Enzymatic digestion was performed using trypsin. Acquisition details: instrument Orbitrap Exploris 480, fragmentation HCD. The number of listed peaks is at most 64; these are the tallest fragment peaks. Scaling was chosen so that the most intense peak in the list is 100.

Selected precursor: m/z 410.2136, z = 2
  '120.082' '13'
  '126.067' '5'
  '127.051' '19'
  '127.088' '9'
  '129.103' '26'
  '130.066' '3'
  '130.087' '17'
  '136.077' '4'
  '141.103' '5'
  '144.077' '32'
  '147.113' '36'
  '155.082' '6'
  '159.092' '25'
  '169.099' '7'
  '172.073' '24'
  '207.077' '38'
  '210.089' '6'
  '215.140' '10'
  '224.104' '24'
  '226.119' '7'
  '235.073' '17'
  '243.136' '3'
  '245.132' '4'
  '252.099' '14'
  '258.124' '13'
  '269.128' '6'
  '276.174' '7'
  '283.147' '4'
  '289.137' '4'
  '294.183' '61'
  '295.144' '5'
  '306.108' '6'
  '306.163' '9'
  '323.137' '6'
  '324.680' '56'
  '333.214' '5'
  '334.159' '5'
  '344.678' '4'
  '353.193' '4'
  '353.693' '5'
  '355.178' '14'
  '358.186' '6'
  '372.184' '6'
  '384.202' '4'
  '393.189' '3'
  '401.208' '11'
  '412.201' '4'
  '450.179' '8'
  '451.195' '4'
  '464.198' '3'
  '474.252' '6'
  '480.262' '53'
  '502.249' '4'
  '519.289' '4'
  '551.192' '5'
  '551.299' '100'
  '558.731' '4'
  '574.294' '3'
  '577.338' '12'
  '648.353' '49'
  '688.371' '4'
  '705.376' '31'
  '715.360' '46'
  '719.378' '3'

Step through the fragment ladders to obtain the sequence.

With m/z 410.2136 and charge 2+, the precursor has a neutral mass of 818.413 Da.

y series (read from the C-terminus; start 19.018, water plus a proton):
y1 147.113: +128.095 = K
y2 294.183: +147.070 = F
y3 480.262: +186.079 = W
y4 551.299: +71.037 = A
y5 648.353: +97.054 = P
y6 705.376: +57.023 = G
Whole peptide (MH+) minus the last y ion: 114.04 = N

Starting from a proton (1.007), the b series reads from the N-terminus:
b2 172.073: +171.066 = a gap that could be G + N
b3 269.128: +97.055 = P

The match is the peptide NGPAWFK. Its calculated mass is 818.408 Da.

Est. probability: 99%
Annotated peaks: y1 (147.113); y2 (294.183); y3 (480.262); y4 (551.299); y5 (648.353); y5++ (324.680); y6 (705.376); y6++ (353.193); b2 (172.073); b3 (269.128); y1-H2O (129.103); y1-NH3 (130.087); y2-H2O (276.174); y6-NH3++ (344.678); b3-NH3 (252.099); b4-NH3 (323.137); a2 (144.077); prec-H2O++ (401.208); internal GP-CO (127.088); internal PA-CO (141.103); internal GP (155.082); internal PA (169.099); internal GPA (226.119); internal AW (258.124); internal WF-CO (306.163); internal WF (334.159); internal PAW (355.178); internal GPAW (412.201); internal PAWF (502.249); Imm-F (120.082); Imm-W (159.092)